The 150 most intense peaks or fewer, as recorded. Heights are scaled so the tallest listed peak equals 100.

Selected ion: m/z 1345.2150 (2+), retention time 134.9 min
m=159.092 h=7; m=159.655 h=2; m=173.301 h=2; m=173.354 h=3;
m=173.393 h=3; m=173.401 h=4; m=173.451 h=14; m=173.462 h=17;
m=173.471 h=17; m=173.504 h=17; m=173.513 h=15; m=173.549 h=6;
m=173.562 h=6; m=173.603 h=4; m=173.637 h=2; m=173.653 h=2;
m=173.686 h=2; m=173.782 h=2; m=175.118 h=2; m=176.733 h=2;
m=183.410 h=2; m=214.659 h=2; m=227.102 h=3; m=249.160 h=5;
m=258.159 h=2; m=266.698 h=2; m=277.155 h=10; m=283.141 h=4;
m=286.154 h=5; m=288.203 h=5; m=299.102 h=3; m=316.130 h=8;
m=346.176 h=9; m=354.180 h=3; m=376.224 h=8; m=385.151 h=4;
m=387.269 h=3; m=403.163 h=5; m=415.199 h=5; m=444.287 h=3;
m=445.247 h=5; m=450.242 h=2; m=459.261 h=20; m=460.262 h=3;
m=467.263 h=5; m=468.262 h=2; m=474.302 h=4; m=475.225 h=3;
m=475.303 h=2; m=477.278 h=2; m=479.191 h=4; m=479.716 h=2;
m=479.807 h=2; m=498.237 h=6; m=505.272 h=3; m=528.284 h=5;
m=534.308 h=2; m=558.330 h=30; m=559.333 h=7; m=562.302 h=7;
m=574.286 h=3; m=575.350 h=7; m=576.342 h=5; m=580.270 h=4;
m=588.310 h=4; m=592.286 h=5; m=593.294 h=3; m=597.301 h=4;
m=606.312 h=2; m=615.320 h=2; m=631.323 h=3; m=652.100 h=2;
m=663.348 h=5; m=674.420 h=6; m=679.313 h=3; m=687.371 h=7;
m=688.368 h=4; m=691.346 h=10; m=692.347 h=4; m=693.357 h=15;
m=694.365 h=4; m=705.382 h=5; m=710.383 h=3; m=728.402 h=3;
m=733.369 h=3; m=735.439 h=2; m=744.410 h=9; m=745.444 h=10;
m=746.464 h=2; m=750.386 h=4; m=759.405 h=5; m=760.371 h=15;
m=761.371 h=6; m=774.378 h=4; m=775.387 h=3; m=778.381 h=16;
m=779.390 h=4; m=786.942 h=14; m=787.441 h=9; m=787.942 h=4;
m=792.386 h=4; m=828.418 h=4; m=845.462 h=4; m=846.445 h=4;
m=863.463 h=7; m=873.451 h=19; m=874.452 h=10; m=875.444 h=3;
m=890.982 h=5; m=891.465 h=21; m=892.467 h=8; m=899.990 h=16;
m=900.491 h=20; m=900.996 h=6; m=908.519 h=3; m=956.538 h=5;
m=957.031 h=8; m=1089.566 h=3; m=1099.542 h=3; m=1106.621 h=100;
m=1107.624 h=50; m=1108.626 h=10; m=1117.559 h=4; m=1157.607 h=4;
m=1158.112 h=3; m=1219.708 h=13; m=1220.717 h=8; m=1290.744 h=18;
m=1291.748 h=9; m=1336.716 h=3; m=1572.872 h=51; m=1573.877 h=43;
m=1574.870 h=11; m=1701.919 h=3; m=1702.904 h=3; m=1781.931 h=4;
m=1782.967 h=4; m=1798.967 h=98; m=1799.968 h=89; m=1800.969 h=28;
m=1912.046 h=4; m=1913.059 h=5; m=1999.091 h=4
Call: YLVWESLPEPGQAIPTYAVTSVLR 99%
Molecular formula: C126H193N29O36; Monoisotopic mass: 2688.4163 Da; Share of listed intensity explained: 73%; Bonds covered: 18 of 23; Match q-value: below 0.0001; Neutral mass: 2688.415 Da; Order not fixed by the main ion series: Y1-L2, P10-Q12, P15-T16, Y17-A18
Ion assignments:
ion	m/z
imm W	159.092
y1	175.118
int PE	227.102
a2	249.160
int VW-28	258.159
b2	277.155
int PGQ	283.141
int VW	286.154
y2	288.203
int WE	316.130
int PGQA	354.180
b3	376.224
int WES-18	385.151
y3	387.269
int WES	403.163
int VWE	415.199
int PGQAI	467.263
int PGQAI isotope	468.262
y4	474.302
y4 isotope	475.303
int LVWE	528.284
a4	534.308
y5-17	558.330
y5-17 isotope	559.333
b4	562.302
y5	575.350
int PEPGQA	580.270
a5	663.348
y6	674.420
b5	691.346
b5 isotope	692.347
a6	750.386
b6-18	760.371
b6-18 isotope	761.371
b6	778.381
b6 isotope	779.390
y15^2	786.942
y15^2 isotope	787.441
y15^2 2nd isotope	787.942
a7	863.463
b7-18	873.451
b7-18 isotope	874.452
y17-18^2	890.982
b7	891.465
b7 isotope	892.467
y17^2	899.990
y17^2 isotope	900.491
y17^2 2nd isotope	900.996
y8	908.519
y18^2	956.538
a9	1089.566
b9-18	1099.542
y10	1106.621
y10 isotope	1107.624
y10 2nd isotope	1108.626
b9	1117.559
y21^2	1157.607
y21^2 isotope	1158.112
y11	1219.708
y11 isotope	1220.717
y12	1290.744
y12 isotope	1291.748
p-17^2	1336.716
y15	1572.872
y15 isotope	1573.877
y15 2nd isotope	1574.870
y16	1701.919
b16	1781.931
y17	1798.967
y17 isotope	1799.968
y17 2nd isotope	1800.969
y18	1912.046
y18 isotope	1913.059
y19	1999.091

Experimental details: Derived from Sus scrofa. Experimental condition: material: vocal fold; treatment: native (not decellularized). Proteolytic enzyme: trypsin. For these measurements the instrument was Orbitrap Fusion.